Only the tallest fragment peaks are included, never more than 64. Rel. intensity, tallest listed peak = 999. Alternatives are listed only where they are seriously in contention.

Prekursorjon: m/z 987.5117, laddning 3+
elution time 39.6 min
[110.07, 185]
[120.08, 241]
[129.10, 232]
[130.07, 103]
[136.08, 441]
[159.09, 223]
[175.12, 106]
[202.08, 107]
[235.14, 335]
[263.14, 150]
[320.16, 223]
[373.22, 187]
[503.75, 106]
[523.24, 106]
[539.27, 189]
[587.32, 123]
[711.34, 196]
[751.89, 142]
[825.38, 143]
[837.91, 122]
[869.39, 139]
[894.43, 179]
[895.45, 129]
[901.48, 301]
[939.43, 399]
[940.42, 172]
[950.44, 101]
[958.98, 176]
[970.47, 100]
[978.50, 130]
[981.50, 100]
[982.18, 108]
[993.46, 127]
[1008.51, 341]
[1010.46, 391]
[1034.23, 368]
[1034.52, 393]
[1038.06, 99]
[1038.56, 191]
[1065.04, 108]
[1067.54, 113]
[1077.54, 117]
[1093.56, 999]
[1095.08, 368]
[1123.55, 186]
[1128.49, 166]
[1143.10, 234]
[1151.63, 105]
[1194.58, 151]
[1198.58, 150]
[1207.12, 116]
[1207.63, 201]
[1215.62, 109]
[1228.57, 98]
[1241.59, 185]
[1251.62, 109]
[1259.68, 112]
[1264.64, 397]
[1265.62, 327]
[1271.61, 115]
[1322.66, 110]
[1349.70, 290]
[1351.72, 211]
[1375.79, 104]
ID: YVGIDQVGIVELGDDVDVGANTTIDRAR (strong, 90%)
Modified residues: none
Elemental formula: C126H206N36O46
Bonds covered: 13 of 27
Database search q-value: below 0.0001
Source protein: UDP-3-O-acylglucosamine N-acyltransferase (lpxD, B2UND2)
Location: 196-223
Organism: Akkermansia muciniphila
Observed mass: 2959.513 Da
Fragment ions:
[110.07, 185] none
[120.08, 241] none
[129.10, 232] none
[130.07, 103] none
[136.08, 441] Y immonium
[159.09, 223] none
[175.12, 106] y1
[202.08, 107] none
[235.14, 335] a2
[263.14, 150] b2
[320.16, 223] b3
[373.22, 187] none
[503.75, 106] none
[523.24, 106] none
[539.27, 189] none
[587.32, 123] y11²⁺
[711.34, 196] none
[751.89, 142] y14²⁺
[825.38, 143] none
[837.91, 122] y16²⁺
[869.39, 139] none
[894.43, 179] none
[895.45, 129] none
[901.48, 301] none
[939.43, 399] none
[940.42, 172] none
[950.44, 101] y18-NH3²⁺
[958.98, 176] y18²⁺
[970.47, 100] none
[978.50, 130] none
[981.50, 100] parent-H2O³⁺
[982.18, 108] none
[993.46, 127] none
[1008.51, 341] y19²⁺
[1010.46, 391] none
[1034.23, 368] none
[1034.52, 393] none
[1038.06, 99] none
[1038.56, 191] none
[1065.04, 108] y20²⁺
[1067.54, 113] none
[1077.54, 117] none
[1093.56, 999] y21²⁺
[1095.08, 368] none
[1123.55, 186] none
[1128.49, 166] none
[1143.10, 234] y22²⁺
[1151.63, 105] none
[1194.58, 151] none
[1198.58, 150] none
[1207.12, 116] y23²⁺
[1207.63, 201] y23²⁺ M+1
[1215.62, 109] none
[1228.57, 98] none
[1241.59, 185] none
[1251.62, 109] none
[1259.68, 112] none
[1264.64, 397] y24²⁺
[1265.62, 327] none
[1271.61, 115] y12-NH3
[1322.66, 110] none
[1349.70, 290] y26²⁺
[1351.72, 211] none
[1375.79, 104] none

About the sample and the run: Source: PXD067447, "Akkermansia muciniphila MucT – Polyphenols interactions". The sample was taken from Akkermansia muciniphila ATCC BAA-835. The sample: strain: MucT (ATCC BAA-835); material: cells; medium: basal medium; treatment: vehicle control; time: 12 h. Digestion enzyme: trypsin. Acquired on Orbitrap Exploris 480 with HCD.